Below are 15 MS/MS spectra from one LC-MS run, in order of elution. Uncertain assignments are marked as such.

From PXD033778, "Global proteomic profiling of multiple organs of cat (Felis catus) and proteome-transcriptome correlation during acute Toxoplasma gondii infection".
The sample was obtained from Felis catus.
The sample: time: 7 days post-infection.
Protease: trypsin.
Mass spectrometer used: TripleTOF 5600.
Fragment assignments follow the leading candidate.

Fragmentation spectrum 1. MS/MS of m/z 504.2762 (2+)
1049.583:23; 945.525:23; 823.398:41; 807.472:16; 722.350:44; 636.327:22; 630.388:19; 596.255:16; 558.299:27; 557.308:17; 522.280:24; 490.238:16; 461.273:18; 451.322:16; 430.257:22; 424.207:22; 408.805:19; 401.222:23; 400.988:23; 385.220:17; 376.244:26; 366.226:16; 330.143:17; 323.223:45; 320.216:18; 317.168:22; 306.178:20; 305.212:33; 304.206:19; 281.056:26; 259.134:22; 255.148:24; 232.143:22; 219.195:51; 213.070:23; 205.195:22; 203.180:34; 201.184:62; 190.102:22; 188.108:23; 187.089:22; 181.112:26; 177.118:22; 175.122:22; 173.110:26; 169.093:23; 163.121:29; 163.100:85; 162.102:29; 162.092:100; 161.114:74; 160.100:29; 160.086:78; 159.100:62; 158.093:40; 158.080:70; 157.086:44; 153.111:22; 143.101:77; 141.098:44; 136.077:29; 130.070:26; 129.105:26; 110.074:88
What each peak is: no ion series assigned
Likeliest peptide: no reliable match
Precursor neutral mass: 1006.538 Da

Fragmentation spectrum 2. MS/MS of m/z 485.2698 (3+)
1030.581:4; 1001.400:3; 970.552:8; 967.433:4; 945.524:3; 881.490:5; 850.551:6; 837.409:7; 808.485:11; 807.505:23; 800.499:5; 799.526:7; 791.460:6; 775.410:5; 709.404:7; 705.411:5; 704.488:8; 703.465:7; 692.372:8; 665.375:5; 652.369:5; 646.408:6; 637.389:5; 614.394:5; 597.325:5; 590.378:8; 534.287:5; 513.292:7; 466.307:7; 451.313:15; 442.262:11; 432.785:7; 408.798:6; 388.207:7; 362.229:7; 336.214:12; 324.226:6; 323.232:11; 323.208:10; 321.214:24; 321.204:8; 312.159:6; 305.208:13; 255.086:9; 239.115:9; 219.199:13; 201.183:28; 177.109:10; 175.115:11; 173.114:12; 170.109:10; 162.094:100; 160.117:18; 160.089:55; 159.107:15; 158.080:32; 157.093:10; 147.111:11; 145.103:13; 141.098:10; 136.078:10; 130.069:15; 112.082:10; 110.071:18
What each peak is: no ion series assigned
Likeliest peptide: no confident match
Precursor neutral mass: 1452.788 Da

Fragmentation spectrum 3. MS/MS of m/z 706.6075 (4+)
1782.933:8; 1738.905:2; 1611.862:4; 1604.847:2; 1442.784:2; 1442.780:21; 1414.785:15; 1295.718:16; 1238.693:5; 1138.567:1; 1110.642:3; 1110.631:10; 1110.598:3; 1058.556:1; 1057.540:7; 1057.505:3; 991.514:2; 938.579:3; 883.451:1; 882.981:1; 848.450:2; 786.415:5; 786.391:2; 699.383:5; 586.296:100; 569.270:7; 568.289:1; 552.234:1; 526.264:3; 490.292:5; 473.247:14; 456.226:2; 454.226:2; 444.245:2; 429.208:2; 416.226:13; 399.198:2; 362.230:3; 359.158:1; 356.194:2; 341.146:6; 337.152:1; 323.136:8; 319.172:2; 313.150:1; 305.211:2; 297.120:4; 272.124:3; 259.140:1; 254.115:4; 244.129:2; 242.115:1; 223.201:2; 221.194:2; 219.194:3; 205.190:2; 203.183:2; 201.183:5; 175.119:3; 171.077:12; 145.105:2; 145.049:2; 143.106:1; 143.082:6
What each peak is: no ion series assigned
Likeliest peptide: not identified
Precursor neutral mass: 2822.401 Da

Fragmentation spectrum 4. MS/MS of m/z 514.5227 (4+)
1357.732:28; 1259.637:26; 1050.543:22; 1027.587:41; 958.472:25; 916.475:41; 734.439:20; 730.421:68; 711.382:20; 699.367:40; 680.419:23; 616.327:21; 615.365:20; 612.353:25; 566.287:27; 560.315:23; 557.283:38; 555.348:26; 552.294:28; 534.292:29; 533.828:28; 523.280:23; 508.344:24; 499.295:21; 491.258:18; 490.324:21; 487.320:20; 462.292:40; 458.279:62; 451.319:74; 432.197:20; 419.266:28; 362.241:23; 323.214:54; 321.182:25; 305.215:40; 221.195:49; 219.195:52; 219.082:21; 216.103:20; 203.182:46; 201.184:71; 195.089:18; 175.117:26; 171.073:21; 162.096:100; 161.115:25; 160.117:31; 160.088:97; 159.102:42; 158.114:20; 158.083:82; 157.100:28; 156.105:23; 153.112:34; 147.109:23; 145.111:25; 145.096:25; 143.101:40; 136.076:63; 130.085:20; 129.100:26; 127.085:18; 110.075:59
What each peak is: no ion series assigned
Likeliest peptide: no confident match
Precursor neutral mass: 2054.062 Da

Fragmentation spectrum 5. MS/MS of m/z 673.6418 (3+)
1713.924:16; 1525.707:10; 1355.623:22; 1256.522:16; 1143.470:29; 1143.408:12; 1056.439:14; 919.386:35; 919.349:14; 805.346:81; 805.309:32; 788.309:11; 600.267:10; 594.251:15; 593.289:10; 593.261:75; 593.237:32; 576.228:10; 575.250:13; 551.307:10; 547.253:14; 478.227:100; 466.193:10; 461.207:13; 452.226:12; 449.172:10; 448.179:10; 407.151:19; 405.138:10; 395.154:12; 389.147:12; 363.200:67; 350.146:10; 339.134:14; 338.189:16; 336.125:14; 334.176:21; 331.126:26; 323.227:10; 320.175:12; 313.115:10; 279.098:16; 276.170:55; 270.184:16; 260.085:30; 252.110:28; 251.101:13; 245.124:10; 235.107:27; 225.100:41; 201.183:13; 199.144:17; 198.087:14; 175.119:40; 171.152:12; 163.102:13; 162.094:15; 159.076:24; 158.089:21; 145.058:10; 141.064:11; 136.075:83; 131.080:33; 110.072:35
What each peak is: no ion series assigned
Likeliest peptide: none found
Precursor neutral mass: 2017.904 Da

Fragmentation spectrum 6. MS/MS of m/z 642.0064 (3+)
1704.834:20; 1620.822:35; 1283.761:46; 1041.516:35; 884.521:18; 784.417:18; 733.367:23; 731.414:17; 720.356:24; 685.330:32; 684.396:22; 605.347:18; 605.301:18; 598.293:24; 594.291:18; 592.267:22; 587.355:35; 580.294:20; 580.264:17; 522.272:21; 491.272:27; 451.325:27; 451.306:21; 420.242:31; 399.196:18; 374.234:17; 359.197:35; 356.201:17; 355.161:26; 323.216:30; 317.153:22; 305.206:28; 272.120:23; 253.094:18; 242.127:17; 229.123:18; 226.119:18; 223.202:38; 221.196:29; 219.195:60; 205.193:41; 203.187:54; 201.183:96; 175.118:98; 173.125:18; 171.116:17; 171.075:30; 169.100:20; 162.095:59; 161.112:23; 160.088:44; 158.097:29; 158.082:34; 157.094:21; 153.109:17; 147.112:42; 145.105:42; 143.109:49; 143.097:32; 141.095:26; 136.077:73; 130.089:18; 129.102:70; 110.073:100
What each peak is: no ion series assigned
Likeliest peptide: no reliable match
Precursor neutral mass: 1922.997 Da

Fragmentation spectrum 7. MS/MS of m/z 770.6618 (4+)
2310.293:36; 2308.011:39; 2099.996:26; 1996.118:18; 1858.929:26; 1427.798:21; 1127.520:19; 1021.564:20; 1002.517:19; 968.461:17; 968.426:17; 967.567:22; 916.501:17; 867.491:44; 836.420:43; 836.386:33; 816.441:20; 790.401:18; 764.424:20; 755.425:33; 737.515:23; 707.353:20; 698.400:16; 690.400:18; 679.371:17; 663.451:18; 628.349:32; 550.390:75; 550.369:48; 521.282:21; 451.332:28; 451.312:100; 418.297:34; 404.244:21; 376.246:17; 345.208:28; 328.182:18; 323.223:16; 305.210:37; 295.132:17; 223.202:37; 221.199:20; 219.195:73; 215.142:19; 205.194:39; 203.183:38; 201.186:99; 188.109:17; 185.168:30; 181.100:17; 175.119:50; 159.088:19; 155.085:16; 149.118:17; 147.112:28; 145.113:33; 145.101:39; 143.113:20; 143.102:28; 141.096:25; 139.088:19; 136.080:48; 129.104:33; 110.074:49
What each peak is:
451.312: y1 +K(+304.21)
550.390: y2 +V
521.282: b2 +(+304.21)-ES
707.353: b3 +W
836.420: b4 +E
1858.929: b10
679.371: a3
305.210: cleaved tag
Likeliest peptide: (+304.21)-ESWEMNSEEK(+304.21)LEQSTIVK(+304.21)
Match confidence: toss-up, 60%
Also possible: something else, toss-up, 40%
Precursor neutral mass: 3078.618 Da

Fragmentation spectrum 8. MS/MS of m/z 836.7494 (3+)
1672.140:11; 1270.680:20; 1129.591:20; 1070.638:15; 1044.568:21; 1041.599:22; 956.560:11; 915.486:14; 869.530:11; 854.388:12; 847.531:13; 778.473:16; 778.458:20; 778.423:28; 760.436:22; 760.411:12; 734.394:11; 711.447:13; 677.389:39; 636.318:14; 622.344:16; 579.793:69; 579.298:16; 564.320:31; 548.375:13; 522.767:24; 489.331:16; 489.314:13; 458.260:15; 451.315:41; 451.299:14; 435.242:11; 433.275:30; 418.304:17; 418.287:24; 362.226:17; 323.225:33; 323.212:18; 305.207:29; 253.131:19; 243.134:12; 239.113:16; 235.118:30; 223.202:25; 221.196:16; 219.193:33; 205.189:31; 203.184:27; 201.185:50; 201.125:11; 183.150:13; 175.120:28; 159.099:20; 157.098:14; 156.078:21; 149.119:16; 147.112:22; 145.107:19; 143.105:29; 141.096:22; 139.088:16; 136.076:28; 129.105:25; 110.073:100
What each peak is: no ion series assigned
Likeliest peptide: no reliable match
Precursor neutral mass: 2507.226 Da

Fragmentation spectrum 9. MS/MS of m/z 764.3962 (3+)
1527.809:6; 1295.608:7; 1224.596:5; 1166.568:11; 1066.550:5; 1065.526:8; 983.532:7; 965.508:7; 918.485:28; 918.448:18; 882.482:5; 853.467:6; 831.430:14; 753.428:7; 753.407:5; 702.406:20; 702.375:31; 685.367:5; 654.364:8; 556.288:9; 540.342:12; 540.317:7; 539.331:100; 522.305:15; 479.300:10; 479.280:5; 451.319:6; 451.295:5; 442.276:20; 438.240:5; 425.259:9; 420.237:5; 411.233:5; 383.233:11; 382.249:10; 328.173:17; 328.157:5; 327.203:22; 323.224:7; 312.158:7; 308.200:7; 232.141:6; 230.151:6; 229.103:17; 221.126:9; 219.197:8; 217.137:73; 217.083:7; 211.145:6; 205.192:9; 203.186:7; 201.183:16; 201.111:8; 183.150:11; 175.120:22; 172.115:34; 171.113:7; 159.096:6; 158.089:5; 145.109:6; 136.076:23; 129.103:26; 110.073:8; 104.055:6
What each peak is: no ion series assigned
Likeliest peptide: none found
Precursor neutral mass: 2290.167 Da

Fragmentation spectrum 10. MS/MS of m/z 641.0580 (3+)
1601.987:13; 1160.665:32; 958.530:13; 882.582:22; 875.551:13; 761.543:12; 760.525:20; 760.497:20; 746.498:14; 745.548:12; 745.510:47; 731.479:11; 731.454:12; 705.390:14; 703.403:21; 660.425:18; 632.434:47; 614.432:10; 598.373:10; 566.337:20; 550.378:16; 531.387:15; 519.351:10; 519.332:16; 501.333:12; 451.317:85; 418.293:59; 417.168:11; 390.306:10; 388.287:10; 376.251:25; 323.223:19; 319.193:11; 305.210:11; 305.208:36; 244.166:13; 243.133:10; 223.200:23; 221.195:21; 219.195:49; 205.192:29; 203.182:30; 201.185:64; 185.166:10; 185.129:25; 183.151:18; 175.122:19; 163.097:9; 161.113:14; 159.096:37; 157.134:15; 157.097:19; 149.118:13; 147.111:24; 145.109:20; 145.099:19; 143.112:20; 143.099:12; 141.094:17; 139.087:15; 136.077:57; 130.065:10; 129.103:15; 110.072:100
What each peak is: no ion series assigned
Likeliest peptide: no peptide assigned
Precursor neutral mass: 1920.152 Da

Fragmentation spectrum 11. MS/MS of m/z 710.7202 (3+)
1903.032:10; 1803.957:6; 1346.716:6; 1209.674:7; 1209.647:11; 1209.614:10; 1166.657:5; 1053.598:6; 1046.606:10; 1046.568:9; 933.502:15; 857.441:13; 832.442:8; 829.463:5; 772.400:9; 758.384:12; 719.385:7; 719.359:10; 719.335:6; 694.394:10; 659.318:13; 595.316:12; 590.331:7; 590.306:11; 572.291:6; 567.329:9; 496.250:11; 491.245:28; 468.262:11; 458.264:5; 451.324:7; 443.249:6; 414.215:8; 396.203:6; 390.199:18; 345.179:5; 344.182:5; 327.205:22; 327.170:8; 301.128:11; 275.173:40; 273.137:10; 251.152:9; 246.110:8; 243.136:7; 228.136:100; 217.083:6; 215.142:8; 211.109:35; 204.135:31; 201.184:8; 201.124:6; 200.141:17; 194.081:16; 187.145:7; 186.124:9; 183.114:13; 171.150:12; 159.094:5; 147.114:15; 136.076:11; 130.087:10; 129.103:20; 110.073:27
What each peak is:
1166.657: y10
829.463: b11^2
110.073: imm H
159.094: imm W
Likeliest peptide: (+304.21)-LC(+57.02)ILC(+57.02)IHGSWLLQGR
Match confidence: long shot, 35%
Also possible: (+304.21)-YQNAELRLSIYGRSR, long shot, 15%; something else, toss-up, 50%
Precursor neutral mass: 2129.139 Da

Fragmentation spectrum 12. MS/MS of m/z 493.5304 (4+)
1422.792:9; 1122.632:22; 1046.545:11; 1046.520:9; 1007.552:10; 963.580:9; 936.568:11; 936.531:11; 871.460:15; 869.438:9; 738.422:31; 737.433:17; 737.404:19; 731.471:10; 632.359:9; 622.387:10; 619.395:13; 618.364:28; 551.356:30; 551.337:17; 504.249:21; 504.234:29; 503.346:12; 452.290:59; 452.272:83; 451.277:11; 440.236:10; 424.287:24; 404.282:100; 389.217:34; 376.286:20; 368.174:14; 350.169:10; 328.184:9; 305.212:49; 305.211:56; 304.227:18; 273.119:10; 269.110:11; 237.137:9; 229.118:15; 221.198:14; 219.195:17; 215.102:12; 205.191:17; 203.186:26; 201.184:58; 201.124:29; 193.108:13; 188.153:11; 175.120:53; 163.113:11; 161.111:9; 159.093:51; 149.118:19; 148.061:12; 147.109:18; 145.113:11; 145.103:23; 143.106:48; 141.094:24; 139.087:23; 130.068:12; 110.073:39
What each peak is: no ion series assigned
Likeliest peptide: none found
Precursor neutral mass: 1970.092 Da

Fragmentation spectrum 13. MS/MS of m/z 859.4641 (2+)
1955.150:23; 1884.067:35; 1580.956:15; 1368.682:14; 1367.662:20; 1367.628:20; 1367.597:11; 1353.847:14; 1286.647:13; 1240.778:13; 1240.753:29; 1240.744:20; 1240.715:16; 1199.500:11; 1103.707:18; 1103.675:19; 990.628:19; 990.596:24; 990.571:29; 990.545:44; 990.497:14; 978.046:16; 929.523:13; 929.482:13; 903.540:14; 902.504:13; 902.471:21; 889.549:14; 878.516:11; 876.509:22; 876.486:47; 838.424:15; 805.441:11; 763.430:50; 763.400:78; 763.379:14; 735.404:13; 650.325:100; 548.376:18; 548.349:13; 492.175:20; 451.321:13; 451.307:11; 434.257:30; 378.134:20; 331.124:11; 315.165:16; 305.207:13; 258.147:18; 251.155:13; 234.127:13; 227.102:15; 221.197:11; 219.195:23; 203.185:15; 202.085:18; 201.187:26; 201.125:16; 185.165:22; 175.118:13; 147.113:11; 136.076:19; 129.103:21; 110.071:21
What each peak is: no ion series assigned
Likeliest peptide: none found
Precursor neutral mass: 1716.914 Da

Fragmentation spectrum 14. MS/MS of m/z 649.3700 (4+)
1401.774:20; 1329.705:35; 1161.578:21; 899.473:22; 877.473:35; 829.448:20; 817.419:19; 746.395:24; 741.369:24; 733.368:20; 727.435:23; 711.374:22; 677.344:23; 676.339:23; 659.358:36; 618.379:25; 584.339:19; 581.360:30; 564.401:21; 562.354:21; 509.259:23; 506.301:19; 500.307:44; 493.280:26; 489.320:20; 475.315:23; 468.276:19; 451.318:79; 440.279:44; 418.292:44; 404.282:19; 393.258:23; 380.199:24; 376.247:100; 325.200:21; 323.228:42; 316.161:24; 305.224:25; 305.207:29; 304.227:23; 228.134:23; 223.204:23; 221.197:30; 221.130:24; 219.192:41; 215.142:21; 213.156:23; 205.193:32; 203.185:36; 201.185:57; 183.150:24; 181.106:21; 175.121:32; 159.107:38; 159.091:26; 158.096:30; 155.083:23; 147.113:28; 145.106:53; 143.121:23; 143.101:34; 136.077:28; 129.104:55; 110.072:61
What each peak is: no ion series assigned
Likeliest peptide: no peptide assigned
Precursor neutral mass: 2593.451 Da

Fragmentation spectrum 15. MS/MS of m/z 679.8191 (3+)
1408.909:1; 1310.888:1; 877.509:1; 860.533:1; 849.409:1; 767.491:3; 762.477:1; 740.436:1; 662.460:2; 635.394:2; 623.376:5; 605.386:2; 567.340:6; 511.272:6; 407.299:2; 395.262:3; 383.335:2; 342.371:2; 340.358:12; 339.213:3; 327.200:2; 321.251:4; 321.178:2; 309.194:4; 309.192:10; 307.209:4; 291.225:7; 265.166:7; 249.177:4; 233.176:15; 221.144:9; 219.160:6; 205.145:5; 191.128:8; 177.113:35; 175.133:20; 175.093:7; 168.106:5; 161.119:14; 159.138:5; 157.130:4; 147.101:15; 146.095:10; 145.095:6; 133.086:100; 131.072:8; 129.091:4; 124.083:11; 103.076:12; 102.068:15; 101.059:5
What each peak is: no ion series assigned
Likeliest peptide: no reliable match
Precursor neutral mass: 2036.435 Da